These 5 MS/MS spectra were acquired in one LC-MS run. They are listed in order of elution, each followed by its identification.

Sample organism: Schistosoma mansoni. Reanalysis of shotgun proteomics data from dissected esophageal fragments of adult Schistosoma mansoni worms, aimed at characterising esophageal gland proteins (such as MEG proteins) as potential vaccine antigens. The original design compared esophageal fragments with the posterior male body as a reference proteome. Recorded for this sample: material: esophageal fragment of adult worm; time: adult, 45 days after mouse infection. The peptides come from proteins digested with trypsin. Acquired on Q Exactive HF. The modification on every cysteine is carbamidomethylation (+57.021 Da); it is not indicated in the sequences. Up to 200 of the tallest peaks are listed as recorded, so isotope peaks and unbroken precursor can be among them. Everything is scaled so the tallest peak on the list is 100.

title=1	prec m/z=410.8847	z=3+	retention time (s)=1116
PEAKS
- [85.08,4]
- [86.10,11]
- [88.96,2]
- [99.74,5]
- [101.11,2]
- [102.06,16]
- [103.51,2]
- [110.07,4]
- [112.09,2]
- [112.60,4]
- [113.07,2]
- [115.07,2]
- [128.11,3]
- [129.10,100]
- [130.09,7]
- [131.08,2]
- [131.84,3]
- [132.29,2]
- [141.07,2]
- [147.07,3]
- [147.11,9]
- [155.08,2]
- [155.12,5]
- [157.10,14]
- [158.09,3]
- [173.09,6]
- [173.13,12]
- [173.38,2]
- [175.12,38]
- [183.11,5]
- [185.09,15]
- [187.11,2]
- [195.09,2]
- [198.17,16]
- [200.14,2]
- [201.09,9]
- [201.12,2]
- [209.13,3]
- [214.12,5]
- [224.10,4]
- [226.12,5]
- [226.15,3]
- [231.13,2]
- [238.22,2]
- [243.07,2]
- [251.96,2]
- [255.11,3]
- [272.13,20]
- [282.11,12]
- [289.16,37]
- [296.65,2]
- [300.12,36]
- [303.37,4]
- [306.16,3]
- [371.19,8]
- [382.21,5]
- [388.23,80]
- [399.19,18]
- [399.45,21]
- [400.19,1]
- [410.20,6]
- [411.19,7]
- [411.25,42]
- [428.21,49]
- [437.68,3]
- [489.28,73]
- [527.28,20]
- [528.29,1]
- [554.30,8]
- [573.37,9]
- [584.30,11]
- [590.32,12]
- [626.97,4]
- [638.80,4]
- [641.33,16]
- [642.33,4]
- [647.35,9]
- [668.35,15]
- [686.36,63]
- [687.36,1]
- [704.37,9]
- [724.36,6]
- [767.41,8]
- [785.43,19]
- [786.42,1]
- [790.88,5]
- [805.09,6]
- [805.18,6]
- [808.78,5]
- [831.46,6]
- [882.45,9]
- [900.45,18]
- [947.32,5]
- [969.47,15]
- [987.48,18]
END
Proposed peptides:
* KPSDVGGTTVNR [0.99]
Chemical formula: C50H87N17O19 | Cleavages seen: 10 of 11 | Residues whose order the peaks leave open: K1-P2
What each peak is:
101.11 a1
112.09 imm R-17
157.10 b3^2
158.09 y1-17
173.13 internal TV-28
175.12 y1
183.11 internal TV-18
185.09 internal PS
201.12 internal TV
209.13 b2-17
214.12 internal VN
226.15 b2
272.13 y2-17
282.11 internal PSD-18
289.16 y2
300.12 internal PSD
388.23 y3
399.19 internal PSDV
400.19 internal PSDV+i
428.21 b4
489.28 y4
527.28 b5
528.29 b5+i
584.30 b6
590.32 y5
641.33 b7
642.33 b7+i
647.35 y6
686.36 y7-18
687.36 y7-18+i
704.37 y7
724.36 b8-18
785.43 y8-18
900.45 y9-18
987.48 y10-18

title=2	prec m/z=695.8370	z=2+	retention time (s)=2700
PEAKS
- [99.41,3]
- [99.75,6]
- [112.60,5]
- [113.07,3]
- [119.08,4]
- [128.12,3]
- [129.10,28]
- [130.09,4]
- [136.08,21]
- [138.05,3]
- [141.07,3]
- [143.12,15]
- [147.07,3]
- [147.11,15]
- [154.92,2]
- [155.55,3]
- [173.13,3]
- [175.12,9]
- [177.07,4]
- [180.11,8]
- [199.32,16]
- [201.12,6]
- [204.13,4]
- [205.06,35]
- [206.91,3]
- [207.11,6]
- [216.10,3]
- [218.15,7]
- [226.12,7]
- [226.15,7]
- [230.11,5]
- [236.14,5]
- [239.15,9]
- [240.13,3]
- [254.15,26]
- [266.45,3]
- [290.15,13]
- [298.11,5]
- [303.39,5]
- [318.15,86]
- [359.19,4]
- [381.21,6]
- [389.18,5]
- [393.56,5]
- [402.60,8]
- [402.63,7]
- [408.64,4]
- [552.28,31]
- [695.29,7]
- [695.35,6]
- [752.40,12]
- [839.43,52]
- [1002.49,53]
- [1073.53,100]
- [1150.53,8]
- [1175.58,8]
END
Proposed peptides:
* M(+15.99)GIAYSSIGNYAK [0.99]
Chemical formula: C61H95N15O20S | Cleavages seen: 9 of 12 | From protein: Putative heat shock protein 70 (Hsp70)-interacting protein (A0A3Q0KH17) | Residues: 157-169 | Residues whose order the peaks leave open: M1-G2, S7-I8, G9-N10
What each peak is:
129.10 y1-18
130.09 y1-17
136.08 imm Y
141.07 b2-64
147.11 y1
177.07 a2
201.12 y2-17
205.06 b2
218.15 y2
254.15 b3-64
290.15 a3
318.15 b3
381.21 y3
389.18 b4
552.28 y5
752.40 y7
839.43 y8
1002.49 y9
1073.53 y10

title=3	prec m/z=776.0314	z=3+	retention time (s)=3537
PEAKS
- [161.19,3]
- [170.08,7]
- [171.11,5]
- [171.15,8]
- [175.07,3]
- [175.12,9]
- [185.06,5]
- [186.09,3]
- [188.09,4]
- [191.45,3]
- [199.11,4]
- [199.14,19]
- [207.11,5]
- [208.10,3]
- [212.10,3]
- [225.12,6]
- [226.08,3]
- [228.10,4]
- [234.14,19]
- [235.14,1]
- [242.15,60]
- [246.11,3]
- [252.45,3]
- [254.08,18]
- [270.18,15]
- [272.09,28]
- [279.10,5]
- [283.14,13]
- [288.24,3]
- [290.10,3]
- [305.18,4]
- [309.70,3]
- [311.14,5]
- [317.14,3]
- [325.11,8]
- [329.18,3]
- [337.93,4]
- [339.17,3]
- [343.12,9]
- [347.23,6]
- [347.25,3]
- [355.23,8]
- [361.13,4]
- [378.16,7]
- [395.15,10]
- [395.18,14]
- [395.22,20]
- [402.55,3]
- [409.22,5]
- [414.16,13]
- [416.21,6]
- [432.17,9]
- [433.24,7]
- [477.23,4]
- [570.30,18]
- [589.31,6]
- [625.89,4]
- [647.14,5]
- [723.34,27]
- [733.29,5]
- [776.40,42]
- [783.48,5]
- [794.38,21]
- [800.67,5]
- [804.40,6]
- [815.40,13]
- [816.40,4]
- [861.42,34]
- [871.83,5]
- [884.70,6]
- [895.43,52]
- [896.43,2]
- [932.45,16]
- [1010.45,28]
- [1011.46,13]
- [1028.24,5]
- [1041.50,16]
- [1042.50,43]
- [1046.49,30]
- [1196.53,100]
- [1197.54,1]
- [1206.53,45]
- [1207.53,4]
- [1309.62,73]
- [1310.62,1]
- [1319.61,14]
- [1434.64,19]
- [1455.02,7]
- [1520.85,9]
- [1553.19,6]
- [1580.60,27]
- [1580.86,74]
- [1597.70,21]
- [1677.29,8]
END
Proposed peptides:
* DSSAAVVVYDICNAGSFHQASK [0.99]
Chemical formula: C99H152N28O35S | Cleavages seen: 15 of 21 | Residues whose order the peaks leave open: D1-S3, S16-F17, S21-K22
What each peak is:
175.07 a2
185.06 b2-18
228.10 internal SSA-18
234.14 y2
242.15 internal AAV
246.11 internal SSA
270.18 internal AVV
272.09 b3-18
290.10 b3
305.18 y3
317.14 internal SSAA
329.18 internal SAAV
343.12 b4-18
361.13 b4
378.16 internal VYD
414.16 b5-18
416.21 y4-17
432.17 b5
433.24 y4
477.23 internal VVYD
570.30 y5
804.40 y7
861.42 y8
932.45 y9
1046.49 y10
1206.53 y11
1207.53 y11+i
1319.61 y12
1434.64 y13
1597.70 y14

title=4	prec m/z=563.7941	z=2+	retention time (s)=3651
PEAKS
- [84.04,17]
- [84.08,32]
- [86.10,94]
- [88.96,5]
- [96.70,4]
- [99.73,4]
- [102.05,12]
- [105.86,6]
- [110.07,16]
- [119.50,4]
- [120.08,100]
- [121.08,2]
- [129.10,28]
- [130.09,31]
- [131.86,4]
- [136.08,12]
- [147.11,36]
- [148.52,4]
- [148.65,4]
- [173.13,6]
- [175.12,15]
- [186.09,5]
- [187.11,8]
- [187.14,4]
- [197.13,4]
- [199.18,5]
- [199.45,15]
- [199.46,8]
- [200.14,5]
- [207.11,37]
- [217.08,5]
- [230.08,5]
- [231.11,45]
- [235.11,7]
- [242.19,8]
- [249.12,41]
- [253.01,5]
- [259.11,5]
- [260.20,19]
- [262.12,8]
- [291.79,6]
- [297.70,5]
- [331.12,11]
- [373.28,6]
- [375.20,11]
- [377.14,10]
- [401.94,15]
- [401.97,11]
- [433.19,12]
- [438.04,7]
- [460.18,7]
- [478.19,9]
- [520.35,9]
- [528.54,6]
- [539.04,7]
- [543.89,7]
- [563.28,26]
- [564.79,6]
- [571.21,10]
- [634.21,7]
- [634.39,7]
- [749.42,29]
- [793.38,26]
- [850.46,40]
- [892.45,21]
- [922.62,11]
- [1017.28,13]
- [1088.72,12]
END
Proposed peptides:
* EFTDNFLLK [0.99]
Chemical formula: C53H79N11O16 | Cleavages seen: 7 of 8 | From protein: Afg3-like protein 2 (M41 family) (A0A3Q0KS05) | Residues: 113-121 | Residues whose order the peaks leave open: E1-F2
What each peak is:
84.04 imm E-18
84.08 imm K-17
86.10 imm L/I
102.05 a1
120.08 imm F
121.08 imm F+i
129.10 y1-18
130.09 y1-17
147.11 y1
217.08 internal TD
230.08 internal DN
242.19 y2-18
249.12 a2
259.11 b2-18
260.20 y2
262.12 internal NF
331.12 internal TDN
373.28 y3
375.20 internal NFL
377.14 internal DNF
478.19 internal FTDN
520.35 y4
634.39 y5
749.42 y6
850.46 y7

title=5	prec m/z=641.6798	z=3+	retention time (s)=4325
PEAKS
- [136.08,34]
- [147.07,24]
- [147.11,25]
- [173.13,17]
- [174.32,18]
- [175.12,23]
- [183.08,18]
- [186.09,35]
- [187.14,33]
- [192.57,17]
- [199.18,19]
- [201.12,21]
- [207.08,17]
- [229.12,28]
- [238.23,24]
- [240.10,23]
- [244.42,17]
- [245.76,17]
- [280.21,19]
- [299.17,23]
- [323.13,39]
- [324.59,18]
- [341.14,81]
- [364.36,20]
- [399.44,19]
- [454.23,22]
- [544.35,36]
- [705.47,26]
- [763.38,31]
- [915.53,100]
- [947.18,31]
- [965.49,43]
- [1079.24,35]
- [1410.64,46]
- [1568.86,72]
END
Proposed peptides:
* (-17.03)-QQTLANAQAVSANVANLVK [0.90]
Chemical formula: C82H139N25O28 | Cleavages seen: 6 of 18 | Residues whose order the peaks leave open: Q1-Q2, A5-V10, S11-V14, A15-V18
What each peak is:
147.11 y1
240.10 b2
299.17 internal LAN
323.13 b3-18
341.14 b3
454.23 b4
544.35 y5
915.53 y9